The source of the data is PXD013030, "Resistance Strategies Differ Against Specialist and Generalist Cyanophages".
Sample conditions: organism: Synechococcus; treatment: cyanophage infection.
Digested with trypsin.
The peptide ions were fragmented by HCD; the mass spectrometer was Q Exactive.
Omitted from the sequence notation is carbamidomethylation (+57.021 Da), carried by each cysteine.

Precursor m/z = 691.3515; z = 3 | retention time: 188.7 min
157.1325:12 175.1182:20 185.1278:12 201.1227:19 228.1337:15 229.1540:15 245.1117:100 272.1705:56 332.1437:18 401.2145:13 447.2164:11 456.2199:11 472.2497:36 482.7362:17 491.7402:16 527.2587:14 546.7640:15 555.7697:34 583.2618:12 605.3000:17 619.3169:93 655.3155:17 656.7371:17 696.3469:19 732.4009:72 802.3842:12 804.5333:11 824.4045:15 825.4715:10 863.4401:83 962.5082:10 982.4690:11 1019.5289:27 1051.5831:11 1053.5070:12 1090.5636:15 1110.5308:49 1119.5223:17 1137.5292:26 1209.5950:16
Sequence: TCAHLIQSAAGVMIFAEPR
Confidence: very high
Other possibilities: nothing close
Chemical formula: C90H146N26O26S2
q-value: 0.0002
Measured neutral mass: 2071.033 Da
Order taken from the database: T1-L5
Fragment assignments: 619.3169 [y5], 863.4401 [y7], 732.4009 [y6], 272.1705 [y2], 1110.5308 [b11], 472.2497 [y4], 555.7697 [b11++], 1019.5289 [y9], 175.1182 [y1], 696.3469 [b6], 482.7362 [b9-H2O++], 605.3000 [b12++], 1209.5950 [b12], 491.7402 [b9++], 228.1337 [int. AGV], 546.7640 [b11-H2O++], 1090.5636 [y10], 824.4045 [b7], 527.2587 [b10++], 401.2145 [y3], 583.2618 [b5], 1053.5070 [b10], 982.4690 [b9], 447.2164 [b8-H2O++], 456.2199 [b8++], 962.5082 [y8]